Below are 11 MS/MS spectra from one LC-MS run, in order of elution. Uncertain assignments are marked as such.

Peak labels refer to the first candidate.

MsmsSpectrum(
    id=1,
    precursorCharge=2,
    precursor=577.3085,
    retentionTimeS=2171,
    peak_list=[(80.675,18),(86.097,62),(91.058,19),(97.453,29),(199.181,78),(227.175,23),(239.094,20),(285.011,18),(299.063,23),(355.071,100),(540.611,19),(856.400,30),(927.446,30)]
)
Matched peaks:
immonium L/I: 86.10
a2: 199.18
b2: 227.18
y7: 856.40
y8: 927.45
Proposed peptides: {"LLATSDKDYK": "60%", "none of these": "40%"}

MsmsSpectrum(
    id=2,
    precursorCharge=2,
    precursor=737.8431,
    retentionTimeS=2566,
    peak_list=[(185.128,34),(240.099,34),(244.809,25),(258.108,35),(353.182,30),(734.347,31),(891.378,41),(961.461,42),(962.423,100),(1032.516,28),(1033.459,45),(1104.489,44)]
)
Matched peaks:
int(LA): 185.13
b2-H2O: 240.10
b2: 258.11
b3-H2O: 353.18
y9: 891.38
y10: 962.42
y11: 1033.46
y12: 1104.49
Proposed peptides: {"EQLAAADESAADGAR": "90%"}
Monoisotopic mass: 1473.6696 Da
Intensity explained: 74%
Cleavages seen: 5 of 14
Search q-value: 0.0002
Organism: Chlamydomonas reinhardtii
Order taken from the database: E1-Q2, D7-R15

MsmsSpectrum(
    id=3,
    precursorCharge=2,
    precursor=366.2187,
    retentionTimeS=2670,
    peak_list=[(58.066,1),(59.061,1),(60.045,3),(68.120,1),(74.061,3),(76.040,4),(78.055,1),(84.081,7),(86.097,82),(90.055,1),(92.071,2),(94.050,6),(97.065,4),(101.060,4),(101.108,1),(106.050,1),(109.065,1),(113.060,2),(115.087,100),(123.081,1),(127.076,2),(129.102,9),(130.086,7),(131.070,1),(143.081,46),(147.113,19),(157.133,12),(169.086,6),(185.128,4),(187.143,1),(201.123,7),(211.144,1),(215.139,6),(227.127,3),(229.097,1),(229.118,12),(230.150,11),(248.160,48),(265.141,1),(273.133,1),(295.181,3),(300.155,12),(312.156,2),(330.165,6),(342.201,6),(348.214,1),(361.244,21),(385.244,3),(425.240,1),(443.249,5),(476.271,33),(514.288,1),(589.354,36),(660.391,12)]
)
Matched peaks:
immonium T: 74.06
immonium K-NH3: 84.08
immonium L/I: 86.10
immonium K: 101.11
a2: 115.09
y1-H2O: 129.10
y1-NH3: 130.09
b2: 143.08
y1: 147.11
int(AL-CO): 157.13
int(AL): 185.13
int(IT-CO): 187.14
int(LD-CO): 201.12
int(IT): 215.14
int(LD): 229.12
y2-H2O: 230.15
y2: 248.16
y5²⁺: 295.18
int(ALD): 300.16
int(DIT-H2O): 312.16
int(DIT): 330.17
int(LDI): 342.20
y3: 361.24
int(LDIT): 443.25
y4: 476.27
y5: 589.35
y6: 660.39
Proposed peptides: {"AALDITK": "99%"}
Monoisotopic mass: 730.4225 Da
Intensity explained: 90%
Cleavages seen: 6 of 6
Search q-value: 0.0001
Organism: Chlamydomonas reinhardtii
Order taken from the database: none

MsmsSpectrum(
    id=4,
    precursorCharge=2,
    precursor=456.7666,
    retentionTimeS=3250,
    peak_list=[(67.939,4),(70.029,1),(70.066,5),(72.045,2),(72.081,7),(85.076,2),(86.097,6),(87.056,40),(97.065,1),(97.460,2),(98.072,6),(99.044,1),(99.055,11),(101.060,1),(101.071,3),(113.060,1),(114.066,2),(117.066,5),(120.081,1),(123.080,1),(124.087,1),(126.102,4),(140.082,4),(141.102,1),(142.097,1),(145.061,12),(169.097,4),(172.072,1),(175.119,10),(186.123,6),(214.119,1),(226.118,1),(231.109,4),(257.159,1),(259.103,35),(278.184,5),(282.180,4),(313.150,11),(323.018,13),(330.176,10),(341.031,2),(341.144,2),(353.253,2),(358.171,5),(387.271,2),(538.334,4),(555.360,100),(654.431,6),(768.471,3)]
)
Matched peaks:
immonium P: 70.07
immonium V: 72.08
immonium L/I: 86.10
immonium N: 87.06
a2: 117.07
int(PA-CO): 141.10
b2: 145.06
int(PA): 169.10
int(GN): 172.07
y1: 175.12
int(NV-CO): 186.12
int(NV): 214.12
a3: 231.11
y2-NH3: 257.16
b3: 259.10
y5²⁺: 278.18
int(PAL): 282.18
a4: 330.18
b4-NH3: 341.14
b4: 358.17
y3: 387.27
y5-NH3: 538.33
y5: 555.36
y6: 654.43
y7: 768.47
Proposed peptides: {"SGNVPALVR": "99%"}
Monoisotopic mass: 911.5189 Da
Intensity explained: 78%
Cleavages seen: 5 of 8
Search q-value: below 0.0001
Organism: Chlamydomonas reinhardtii
Order taken from the database: S1-G2, P5-A6, L7-V8

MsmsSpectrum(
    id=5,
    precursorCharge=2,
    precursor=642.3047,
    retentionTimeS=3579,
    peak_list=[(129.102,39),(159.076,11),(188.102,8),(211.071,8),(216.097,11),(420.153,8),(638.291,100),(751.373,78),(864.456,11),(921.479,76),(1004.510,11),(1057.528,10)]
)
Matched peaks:
a2: 188.10
b2: 216.10
b4: 420.15
y6: 638.29
y7: 751.37
y8: 864.46
y9: 921.48
y10-CH4SO: 1004.51
Proposed peptides: {"NTM(+15.99)GLIGGEGYR": "90%"}
Monoisotopic mass: 1282.5976 Da
Intensity explained: 82%
Cleavages seen: 5 of 11
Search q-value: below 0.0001
Organism: Chlamydomonas reinhardtii
Order taken from the database: N1-T2, G7-R12

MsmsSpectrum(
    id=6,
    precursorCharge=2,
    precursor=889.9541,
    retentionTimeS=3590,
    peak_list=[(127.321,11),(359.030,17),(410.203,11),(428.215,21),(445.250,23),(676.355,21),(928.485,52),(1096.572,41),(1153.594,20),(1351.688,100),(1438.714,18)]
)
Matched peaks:
b5-H2O: 410.20
b5: 428.22
y4: 445.25
y14²⁺: 676.36
y9: 928.49
y11: 1096.57
y12: 1153.59
y14: 1351.69
y15: 1438.71
Proposed peptides: {"APTASPTGPAPASLDAAQR": "90%"}
Monoisotopic mass: 1777.8959 Da
Intensity explained: 92%
Cleavages seen: 6 of 18
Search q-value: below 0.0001
Organism: Chlamydomonas reinhardtii
Order taken from the database: A1-A4, P6-T7, P9-A10, P11-D15, A16-R19

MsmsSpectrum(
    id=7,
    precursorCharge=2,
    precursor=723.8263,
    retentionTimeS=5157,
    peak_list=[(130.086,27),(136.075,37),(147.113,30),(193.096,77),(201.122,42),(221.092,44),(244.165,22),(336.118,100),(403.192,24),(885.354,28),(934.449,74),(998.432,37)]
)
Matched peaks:
y1-NH3: 130.09
immonium Y: 136.08
y1: 147.11
a2: 193.10
b2: 221.09
y2: 244.17
b3: 336.12
y8-CH4SO: 934.45
Proposed peptides: {"GYDILEDM(+15.99)YSPK": "99%"}
Monoisotopic mass: 1445.6384 Da
Intensity explained: 76%
Cleavages seen: 4 of 11
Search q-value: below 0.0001
Organism: Chlamydomonas reinhardtii
Order taken from the database: G1-Y2, I4-S10

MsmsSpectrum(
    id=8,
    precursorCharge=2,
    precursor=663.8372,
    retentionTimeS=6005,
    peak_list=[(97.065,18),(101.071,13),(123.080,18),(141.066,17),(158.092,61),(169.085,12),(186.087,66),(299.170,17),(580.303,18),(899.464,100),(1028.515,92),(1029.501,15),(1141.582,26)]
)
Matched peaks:
a2: 158.09
b2: 186.09
b3: 299.17
y4: 580.30
y7: 899.46
y8: 1028.52
y9: 1141.58
Proposed peptides: {"NALEGYVYELR": "90%"}
Monoisotopic mass: 1325.6616 Da
Intensity explained: 80%
Cleavages seen: 4 of 10
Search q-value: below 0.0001
Organism: Chlamydomonas reinhardtii
Order taken from the database: N1-A2, G5-V7, Y8-R11

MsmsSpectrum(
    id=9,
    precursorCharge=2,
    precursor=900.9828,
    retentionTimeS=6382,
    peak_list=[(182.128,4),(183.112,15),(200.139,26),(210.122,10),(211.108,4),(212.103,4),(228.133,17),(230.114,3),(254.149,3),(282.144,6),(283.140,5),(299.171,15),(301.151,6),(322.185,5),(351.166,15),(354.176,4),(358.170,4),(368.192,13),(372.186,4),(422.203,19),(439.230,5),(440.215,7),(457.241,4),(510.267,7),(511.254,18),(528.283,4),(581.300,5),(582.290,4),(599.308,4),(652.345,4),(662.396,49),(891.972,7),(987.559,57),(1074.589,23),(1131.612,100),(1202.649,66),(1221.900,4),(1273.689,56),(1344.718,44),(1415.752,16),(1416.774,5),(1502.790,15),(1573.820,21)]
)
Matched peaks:
a2: 200.14
b2-H2O: 210.12
b2-NH3: 211.11
int(ASA-H2O): 212.10
b2: 228.13
int(ASA): 230.11
b3-NH3: 282.14
b3: 299.17
int(ASAA): 301.15
y2: 322.19
b4-H2O: 368.19
b5-H2O: 439.23
b5-NH3: 440.22
b5: 457.24
b6-H2O: 510.27
b6-NH3: 511.25
b6: 528.28
b7-H2O: 581.30
b7-NH3: 582.29
b7: 599.31
b8-H2O: 652.35
y6: 662.40
prec-H2O²⁺: 891.97
y9: 987.56
y10: 1074.59
y11: 1131.61
y12: 1202.65
y13: 1273.69
y14: 1344.72
y15: 1415.75
y16: 1502.79
y17: 1573.82
Proposed peptides: {"QVASAAAAGSPLDAAVVFR": "99%"}
Monoisotopic mass: 1799.9530 Da
Intensity explained: 88%
Cleavages seen: 11 of 18
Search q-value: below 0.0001
Organism: Chlamydomonas reinhardtii
Order taken from the database: Q1-V2, P11-D13, A14-V17, F18-R19

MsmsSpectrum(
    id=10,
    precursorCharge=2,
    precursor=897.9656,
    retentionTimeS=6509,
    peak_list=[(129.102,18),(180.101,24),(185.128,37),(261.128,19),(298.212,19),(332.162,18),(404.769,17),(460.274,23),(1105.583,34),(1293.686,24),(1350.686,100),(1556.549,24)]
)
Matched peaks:
y1-H2O: 129.10
b2: 185.13
int(LM(+15.99)): 261.13
b3: 298.21
int(ALM(+15.99)): 332.16
y4: 460.27
y10: 1105.58
y12: 1293.69
y13: 1350.69
Proposed peptides: {"IALM(+15.99)GSTGEVFNVAEIK": "90%"}
Monoisotopic mass: 1793.9233 Da
Intensity explained: 82%
Cleavages seen: 6 of 16
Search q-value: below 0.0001
Organism: Chlamydomonas reinhardtii
Order taken from the database: I1-A2, S6-T7, G8-V13, A14-K17

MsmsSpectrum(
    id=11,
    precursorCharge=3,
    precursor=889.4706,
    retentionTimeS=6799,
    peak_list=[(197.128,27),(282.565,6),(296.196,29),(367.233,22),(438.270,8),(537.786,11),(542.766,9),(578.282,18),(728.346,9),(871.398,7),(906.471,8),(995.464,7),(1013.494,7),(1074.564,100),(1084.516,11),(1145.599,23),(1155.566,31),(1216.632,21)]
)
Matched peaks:
int(PV): 197.13
int(PVV): 296.20
int(APVV): 367.23
int(PVVAA): 438.27
y10²⁺: 537.79
y8: 906.47
b11-H2O: 995.46
b11: 1013.49
y10: 1074.56
b12: 1084.52
y11: 1145.60
b13: 1155.57
y12: 1216.63
Proposed peptides: {"ELGLDNSAAAAAAPVVAAPASETELLSK": "90%"}
Monoisotopic mass: 2665.3810 Da
Intensity explained: 87%
Cleavages seen: 7 of 27
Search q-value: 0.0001
Organism: Chlamydomonas reinhardtii
Order taken from the database: E1-A11, P14-V16, P19-A20, S21-K28

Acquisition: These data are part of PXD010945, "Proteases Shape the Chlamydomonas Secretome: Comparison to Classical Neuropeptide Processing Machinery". Sample origin: Chlamydomonas reinhardtii. Conditions of this sample: material: soluble secretome of mating gametes; extract: SDS-PAGE gel slice, tryptic digest. Digestion: trypsin. The instrument in this experiment was Orbitrap Fusion.